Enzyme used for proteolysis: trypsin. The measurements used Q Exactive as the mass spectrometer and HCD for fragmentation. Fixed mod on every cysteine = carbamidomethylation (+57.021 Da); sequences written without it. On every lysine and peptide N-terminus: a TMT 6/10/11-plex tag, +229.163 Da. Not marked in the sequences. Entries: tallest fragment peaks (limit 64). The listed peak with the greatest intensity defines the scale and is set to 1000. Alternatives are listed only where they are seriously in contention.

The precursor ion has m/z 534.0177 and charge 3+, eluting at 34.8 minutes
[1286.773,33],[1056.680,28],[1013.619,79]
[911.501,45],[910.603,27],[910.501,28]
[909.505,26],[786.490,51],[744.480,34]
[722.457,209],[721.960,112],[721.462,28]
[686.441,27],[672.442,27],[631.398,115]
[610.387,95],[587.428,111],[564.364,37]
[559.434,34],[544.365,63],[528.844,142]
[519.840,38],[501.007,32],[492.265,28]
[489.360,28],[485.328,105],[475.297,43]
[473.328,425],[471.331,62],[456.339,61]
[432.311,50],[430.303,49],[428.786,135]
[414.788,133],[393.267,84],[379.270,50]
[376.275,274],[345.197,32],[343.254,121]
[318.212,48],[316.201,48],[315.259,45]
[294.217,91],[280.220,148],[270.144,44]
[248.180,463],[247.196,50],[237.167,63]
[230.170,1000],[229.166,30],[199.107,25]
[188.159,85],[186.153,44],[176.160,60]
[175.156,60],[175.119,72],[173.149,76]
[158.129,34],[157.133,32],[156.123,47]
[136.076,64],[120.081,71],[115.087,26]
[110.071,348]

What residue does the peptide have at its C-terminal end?
K, lysine.

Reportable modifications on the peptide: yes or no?
Nope.

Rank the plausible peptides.
- KPTALSAPK | 99%

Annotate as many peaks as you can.
230.170 [whole tag]; 237.167 [y2^2+]; 270.144 [int PTA]; 294.217 [b1^2+]; 316.201 [y4^2+]; 376.275 [y1]; 393.267 [b3^2+]; 428.786 [b4^2+]; 473.328 [y2]; 485.328 [b5^2+]; 519.840 [b6-18^2+]; 528.844 [b6^2+]; 544.365 [y3]; 559.434 [a1]; 564.364 [b7^2+]; 587.428 [b1]; 631.398 [y4]; 744.480 [y5]; 1013.619 [y8]; 1056.680 [b6]

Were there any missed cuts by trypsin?
No site was missed.

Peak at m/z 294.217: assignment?
mz=294.217; ion=b1^2+; description=the first residue (K), charge 2+

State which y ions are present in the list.
y1, y2, y3, y4, y5 and y8.

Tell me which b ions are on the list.
b1, b3, b4, b5, b6 and b7.